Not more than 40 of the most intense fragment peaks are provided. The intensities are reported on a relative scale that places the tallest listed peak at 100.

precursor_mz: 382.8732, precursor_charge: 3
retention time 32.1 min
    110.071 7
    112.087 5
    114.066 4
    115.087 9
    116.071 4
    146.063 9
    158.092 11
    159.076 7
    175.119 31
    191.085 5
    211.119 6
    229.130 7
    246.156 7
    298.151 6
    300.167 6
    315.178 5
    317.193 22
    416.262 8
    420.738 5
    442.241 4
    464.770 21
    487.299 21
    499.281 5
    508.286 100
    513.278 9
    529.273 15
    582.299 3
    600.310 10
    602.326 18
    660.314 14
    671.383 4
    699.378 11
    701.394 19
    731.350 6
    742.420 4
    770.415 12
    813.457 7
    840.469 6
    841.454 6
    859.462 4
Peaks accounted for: y1 +R at 175.119, y2 +A at 246.156, y3 +A at 317.193, y4 +V at 416.262, y5 +A at 487.299, y6 +D at 602.326, y7 +V at 701.394, y9²⁺ +AR at 464.770, y10²⁺ +S at 508.286, b6 at 660.314, b7 +A at 731.350, y1-NH3 at 158.092, y2-NH3 at 229.130, y3-NH3 at 300.167, y8-NH3 at 840.469, y8-NH3²⁺ at 420.738, y10-H2O²⁺ at 499.281, a2 at 191.085, int SA at 159.076, int SAR at 315.178, int ARVD at 442.241, imm(R-NH3) at 112.087
Top hit: MSARVDAVAAR - high
Formula: C46H83N17O15S
Calculated monoisotopic mass: 1145.5975 Da
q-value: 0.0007
Neutral mass: 1145.598 Da
Order taken from the database: A3-R4

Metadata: The study covers Acyrthosiphon pisum and Mus musculus. Carbonate membrane enrichment, NEM blocking of free cysteines, Lys-C/trypsin digestion, TMTpro labelling, SDC acid precipitation, DTT de-palmitoylation and iodoacetamide alkylation, high-pH RP fractionation into 20 fractions; nanoLC C18, Orbitrap Exploris 480, HCD. The proteins had been digested by trypsin. Fragmentation by HCD.